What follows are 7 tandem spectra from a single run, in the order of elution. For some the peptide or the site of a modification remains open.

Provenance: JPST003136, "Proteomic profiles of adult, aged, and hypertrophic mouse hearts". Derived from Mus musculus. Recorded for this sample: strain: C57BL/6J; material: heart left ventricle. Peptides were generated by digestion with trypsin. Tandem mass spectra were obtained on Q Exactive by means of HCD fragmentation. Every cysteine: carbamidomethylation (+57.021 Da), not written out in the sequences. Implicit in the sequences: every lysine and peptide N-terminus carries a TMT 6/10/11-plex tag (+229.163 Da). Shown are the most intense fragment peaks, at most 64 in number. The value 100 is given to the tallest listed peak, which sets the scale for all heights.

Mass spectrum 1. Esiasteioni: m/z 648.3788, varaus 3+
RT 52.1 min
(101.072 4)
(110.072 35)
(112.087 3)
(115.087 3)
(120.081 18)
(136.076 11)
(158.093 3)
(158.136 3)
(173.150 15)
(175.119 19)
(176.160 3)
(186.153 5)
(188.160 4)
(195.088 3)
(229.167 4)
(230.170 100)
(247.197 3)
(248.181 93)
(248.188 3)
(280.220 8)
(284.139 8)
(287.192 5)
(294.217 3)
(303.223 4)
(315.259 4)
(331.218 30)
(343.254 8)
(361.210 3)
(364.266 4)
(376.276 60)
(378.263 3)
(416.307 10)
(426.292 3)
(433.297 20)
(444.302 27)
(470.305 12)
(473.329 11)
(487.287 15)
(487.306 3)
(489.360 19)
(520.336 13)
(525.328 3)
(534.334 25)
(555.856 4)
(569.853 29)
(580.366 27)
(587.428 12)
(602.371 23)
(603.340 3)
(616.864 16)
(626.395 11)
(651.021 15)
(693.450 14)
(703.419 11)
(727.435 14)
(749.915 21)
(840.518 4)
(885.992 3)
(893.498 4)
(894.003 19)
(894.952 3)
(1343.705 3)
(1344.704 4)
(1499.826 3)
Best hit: TIPWLENRTPEK via the M+1 peak - 0.99
Chemical formula: C83[13C]8H146N20[15N]2O24
Ion assignments: 112.087 (immonium R-NH3), 230.170 (tag ion), 303.223 (a1), 331.218 (b1), 376.276 (y1), 416.307 (a2), 426.292 (b2-H2O), 444.302 (b2), 487.287 (y6^2+), 487.306 (y2-H2O), 602.371 (y3), 703.419 (y4), 727.435 (b4), 749.915 (y10^2+), 840.518 (b5)

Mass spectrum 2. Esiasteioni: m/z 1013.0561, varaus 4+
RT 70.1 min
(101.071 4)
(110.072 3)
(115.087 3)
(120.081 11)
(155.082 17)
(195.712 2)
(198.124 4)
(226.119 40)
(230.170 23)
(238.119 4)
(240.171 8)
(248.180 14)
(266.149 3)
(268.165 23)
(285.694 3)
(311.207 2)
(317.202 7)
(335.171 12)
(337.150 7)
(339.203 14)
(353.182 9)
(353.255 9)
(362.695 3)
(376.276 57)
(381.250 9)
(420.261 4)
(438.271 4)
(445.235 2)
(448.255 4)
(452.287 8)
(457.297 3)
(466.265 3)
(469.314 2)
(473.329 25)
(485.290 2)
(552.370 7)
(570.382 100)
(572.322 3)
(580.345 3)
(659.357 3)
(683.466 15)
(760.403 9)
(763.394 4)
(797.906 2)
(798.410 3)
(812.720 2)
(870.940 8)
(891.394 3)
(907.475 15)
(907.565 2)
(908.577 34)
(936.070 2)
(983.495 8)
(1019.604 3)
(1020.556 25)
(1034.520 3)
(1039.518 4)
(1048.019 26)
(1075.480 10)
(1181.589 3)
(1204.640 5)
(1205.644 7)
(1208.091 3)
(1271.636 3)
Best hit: SPASSTFLPSPHSSAGPQEPPASLPGLIAQPQLPPK via the M+2 peak - 0.90
Chemical formula: C178[13C]8H294N44[15N]2O54
Ion assignments: 101.071 (immonium Q), 110.072 (immonium H), 120.081 (immonium F), 155.082 (internal GP), 198.124 (internal PQ-CO), 226.119 (internal PQ), 230.170 (tag ion), 266.149 (internal PPA), 268.165 (internal LPG), 285.694 (y3^2+), 317.202 (b1), 339.203 (internal PQL), 353.182 (internal PPAS), 376.276 (y1), 381.250 (internal LPGL), 452.287 (internal PGLIA), 457.297 (a3), 466.265 (internal PPASL), 473.329 (y2), 485.290 (b3), 552.370 (y3-H2O), 570.382 (y3), 572.322 (b4), 580.345 (internal PGLIAQ), 659.357 (b5), 683.466 (y4), 760.403 (b6), 763.394 (b13^2+), 797.906 (b14-H2O^2+), 798.410 (b14-H2O^2+ isotope), 870.940 (b16^2+), 907.475 (b7), 908.577 (y6), 983.495 (b18^2+), 1019.604 (y7-NH3), 1020.556 (b8), 1048.019 (b19^2+), 1204.640 (b10), 1205.644 (b10 isotope), 1271.636 (b24-H2O^2+)

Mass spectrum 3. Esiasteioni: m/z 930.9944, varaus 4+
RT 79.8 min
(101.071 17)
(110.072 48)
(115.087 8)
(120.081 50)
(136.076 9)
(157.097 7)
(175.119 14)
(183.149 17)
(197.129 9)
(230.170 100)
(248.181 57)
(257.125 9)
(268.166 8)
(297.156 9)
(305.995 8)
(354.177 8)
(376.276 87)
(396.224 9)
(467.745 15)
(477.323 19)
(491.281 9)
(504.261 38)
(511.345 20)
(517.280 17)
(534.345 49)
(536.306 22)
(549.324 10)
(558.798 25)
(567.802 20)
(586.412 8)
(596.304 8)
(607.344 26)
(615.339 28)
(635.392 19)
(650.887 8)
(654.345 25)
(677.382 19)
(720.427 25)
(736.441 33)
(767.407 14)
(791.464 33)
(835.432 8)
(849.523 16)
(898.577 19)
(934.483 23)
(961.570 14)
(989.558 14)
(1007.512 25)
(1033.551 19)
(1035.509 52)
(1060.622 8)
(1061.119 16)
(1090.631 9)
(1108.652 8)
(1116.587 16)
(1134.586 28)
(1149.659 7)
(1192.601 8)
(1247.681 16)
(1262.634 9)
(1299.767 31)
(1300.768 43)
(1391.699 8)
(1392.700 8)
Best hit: YGVQEQVTISGAAAAAASASVSSSFTAGAITTGTK via the M+2 peak - 0.90
Chemical formula: C155[13C]8H266N40[15N]2O56
Ion assignments: 101.071 (immonium Q), 120.081 (immonium F), 136.076 (immonium Y), 230.170 (tag ion), 376.276 (y1), 477.323 (y2), 534.345 (y3), 549.324 (b3), 635.392 (y4), 677.382 (b4), 736.441 (y5), 849.523 (y6), 934.483 (b6), 1033.551 (b7), 1116.587 (b8-H2O), 1149.659 (y10), 1247.681 (b9)

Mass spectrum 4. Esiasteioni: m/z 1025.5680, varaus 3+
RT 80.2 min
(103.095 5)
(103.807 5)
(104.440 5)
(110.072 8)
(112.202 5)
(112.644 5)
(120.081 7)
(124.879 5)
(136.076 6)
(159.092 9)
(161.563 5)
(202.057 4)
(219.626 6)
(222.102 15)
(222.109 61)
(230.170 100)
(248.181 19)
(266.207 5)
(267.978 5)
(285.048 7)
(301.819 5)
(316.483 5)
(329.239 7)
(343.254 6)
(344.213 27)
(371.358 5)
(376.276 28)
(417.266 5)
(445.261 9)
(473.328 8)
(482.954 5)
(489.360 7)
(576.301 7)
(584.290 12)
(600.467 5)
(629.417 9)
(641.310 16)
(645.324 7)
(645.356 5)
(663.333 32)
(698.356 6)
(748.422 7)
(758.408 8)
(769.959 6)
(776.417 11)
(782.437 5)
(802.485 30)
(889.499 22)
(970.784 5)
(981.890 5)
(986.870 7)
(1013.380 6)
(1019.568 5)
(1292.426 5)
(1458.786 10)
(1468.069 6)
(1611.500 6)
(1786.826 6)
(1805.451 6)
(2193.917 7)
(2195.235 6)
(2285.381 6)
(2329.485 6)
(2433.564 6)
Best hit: NTMSLLAAN[Deamidated]NLLAGLRGEAMPSELK via the M+1 peak - 0.40; NTMSLLAANN[Deamidated]LLAGLRGEAMPSELK via the M+1 peak - 0.30; NTMSLLAANNLLAGLRGEAMPSELK via the M+2 peak - 0.20
Deamidation and a 13C precursor both add about 1 Da.
Ion assignments (top candidate): 230.170 (tag ion), 344.213 (b1), 376.276 (y1), 417.266 (a2), 445.261 (b2), 489.360 (y2), 576.301 (b3), 645.324 (b4-H2O), 663.333 (b4), 748.422 (a5), 758.408 (b5-H2O), 776.417 (b5), 802.485 (y5), 889.499 (b6)

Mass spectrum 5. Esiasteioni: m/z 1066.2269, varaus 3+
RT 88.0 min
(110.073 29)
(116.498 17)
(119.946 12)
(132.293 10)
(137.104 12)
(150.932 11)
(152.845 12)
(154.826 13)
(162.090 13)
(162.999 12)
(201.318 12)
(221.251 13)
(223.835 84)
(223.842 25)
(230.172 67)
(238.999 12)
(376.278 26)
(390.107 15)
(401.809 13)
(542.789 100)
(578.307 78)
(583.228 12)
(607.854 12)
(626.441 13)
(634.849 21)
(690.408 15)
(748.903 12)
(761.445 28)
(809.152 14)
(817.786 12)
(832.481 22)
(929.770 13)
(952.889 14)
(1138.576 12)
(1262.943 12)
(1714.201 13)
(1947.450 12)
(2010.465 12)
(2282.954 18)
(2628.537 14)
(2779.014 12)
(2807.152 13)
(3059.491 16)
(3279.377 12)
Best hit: FEALAAHDALVELSGAMNTAACSLM[Oxidation]K via the M+1 peak - 0.45; FEALAAHDALVELSGAM[Oxidation]NTAACSLMK via the M+1 peak - 0.40; anything else - 0.15
The site of the modification is ambiguous.
Ion assignments (top candidate): 110.073 (immonium H), 230.172 (tag ion), 376.278 (y1), 542.789 (b8^2+), 578.307 (b9^2+), 634.849 (b10^2+), 690.408 (b4), 748.903 (b12^2+), 761.445 (b5), 832.481 (b6)

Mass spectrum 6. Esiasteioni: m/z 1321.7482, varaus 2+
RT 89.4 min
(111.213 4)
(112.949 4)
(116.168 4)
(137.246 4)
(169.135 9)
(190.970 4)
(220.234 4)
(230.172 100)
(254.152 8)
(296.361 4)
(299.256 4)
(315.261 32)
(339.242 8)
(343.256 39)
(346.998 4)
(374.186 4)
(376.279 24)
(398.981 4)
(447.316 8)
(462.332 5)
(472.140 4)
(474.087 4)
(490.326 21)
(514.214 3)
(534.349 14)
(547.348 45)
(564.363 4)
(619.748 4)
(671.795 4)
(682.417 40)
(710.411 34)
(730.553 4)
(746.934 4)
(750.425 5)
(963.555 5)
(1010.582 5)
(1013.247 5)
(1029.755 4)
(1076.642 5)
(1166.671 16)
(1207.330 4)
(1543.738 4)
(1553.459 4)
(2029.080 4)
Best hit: IFGYPVGIIGNNGVLFSESAK via the M+2 peak - 0.75; IFGYPVGIIGNN[Deamidated]GVLFSESAK via the M+1 peak - 0.20
Deamidation and a 13C precursor both add about 1 Da.
Ion assignments (top candidate): 230.172 (tag ion), 254.152 (internal PVG), 315.261 (a1), 343.256 (b1), 376.279 (y1), 447.316 (y2), 462.332 (a2), 490.326 (b2), 534.349 (y3), 547.348 (b3), 682.417 (a4), 710.411 (b4), 750.425 (y5), 963.555 (b7), 1010.582 (y7), 1076.642 (b8), 1166.671 (y9)

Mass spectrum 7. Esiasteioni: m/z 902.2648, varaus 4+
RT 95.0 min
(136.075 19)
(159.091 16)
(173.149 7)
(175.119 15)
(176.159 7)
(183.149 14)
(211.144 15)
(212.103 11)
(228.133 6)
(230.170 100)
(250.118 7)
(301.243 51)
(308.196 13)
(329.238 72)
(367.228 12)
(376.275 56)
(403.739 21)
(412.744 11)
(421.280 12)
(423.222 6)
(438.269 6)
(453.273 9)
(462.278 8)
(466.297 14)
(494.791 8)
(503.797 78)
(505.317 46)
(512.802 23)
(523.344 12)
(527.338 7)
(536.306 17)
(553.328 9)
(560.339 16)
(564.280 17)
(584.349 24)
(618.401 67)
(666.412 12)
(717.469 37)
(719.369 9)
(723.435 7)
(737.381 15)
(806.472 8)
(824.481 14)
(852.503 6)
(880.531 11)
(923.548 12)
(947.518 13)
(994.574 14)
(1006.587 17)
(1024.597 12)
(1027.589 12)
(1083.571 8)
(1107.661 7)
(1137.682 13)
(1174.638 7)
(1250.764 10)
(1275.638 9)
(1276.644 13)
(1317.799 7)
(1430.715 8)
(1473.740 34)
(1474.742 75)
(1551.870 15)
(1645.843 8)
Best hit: HVSLGTVTLLWDPPLIDGGSPIINYVIEK via the M+1 peak - 0.99
Chemical formula: C163[13C]8H272N36[15N]2O46
Ion assignments: 136.075 (immonium Y), 159.091 (immonium W), 183.149 (internal PL-CO), 211.144 (internal PL), 228.133 (internal IN), 230.170 (tag ion), 308.196 (internal PPL), 367.228 (b1), 376.275 (y1), 403.739 (b6-H2O^2+), 412.744 (b6^2+), 421.280 (internal PPLI), 423.222 (internal DPPL), 438.269 (internal PIIN), 453.273 (b7-H2O^2+), 462.278 (b7^2+), 466.297 (b2), 503.797 (b8-H2O^2+), 505.317 (y2), 512.802 (b8^2+), 536.306 (internal PPLID), 553.328 (b3), 560.339 (b9-H2O^2+), 618.401 (y3), 666.412 (b4), 717.469 (y4), 723.435 (b5), 806.472 (b6-H2O), 824.481 (b6), 880.531 (y5), 923.548 (b7), 994.574 (y6), 1006.587 (b8-H2O), 1024.597 (b8), 1027.589 (y17^2+), 1107.661 (y7), 1137.682 (b9), 1250.764 (b10), 1317.799 (y9), 1551.870 (b12)